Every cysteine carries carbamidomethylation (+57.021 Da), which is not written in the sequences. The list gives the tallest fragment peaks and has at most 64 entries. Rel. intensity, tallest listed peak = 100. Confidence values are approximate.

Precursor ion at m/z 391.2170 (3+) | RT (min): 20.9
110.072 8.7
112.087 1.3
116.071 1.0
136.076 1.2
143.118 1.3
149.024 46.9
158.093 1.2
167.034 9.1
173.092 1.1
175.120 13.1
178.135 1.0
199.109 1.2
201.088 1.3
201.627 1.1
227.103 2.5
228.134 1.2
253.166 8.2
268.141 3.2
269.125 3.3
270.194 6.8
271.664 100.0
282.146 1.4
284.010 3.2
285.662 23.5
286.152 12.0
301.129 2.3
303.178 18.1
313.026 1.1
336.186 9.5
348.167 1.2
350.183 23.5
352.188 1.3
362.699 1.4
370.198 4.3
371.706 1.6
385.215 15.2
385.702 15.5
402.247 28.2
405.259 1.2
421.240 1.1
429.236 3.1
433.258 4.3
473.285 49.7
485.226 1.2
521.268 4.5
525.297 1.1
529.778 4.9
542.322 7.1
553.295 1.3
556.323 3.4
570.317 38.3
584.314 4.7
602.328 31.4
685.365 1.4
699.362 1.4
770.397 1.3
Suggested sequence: IRYHEAVQR
Confidence: 99%
PTMs: none; Molecular formula: C51H82N18O14; Calculated monoisotopic mass: 1170.6258 Da; Mass error: +2.9 ppm; Matched intensity: 63%; Species: Homo sapiens; Measured neutral mass: 1170.629 Da; Order taken from the database: none
Identified fragments: 175.120 = y1 +R | 303.178 = y2 +Q | 402.247 = y3 +V | 201.627 = y3 2+ | 473.285 = y4 +A | 602.328 = y5 +E | 370.198 = y6 2+ +H | 529.778 = y8 2+ +RY | 270.194 = b2 +IR | 433.258 = b3 +Y | 570.317 = b4 +H | 285.662 = b4 2+ | 699.362 = b5 +E | 350.183 = b5 2+ | 770.397 = b6 +A | 385.702 = b6 2+ | 158.093 = y1-NH3 | 286.152 = y2-NH3 | 584.314 = y5-H2O | 521.268 = y8-NH3 2+ | 253.166 = b2-NH3 | 553.295 = b4-NH3 | 405.259 = a3 | 542.322 = a4 | 385.215 = precursor-H2O 3+ | 173.092 = EA-CO internal | 201.088 = EA internal | 228.134 = VQ internal | 301.129 = YH internal | 110.072 = H immonium | 112.087 = R-NH3 immonium | 136.076 = Y immonium

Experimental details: The analysed material came from Homo sapiens. Digestion protease: trypsin. Fragmentation used: HCD.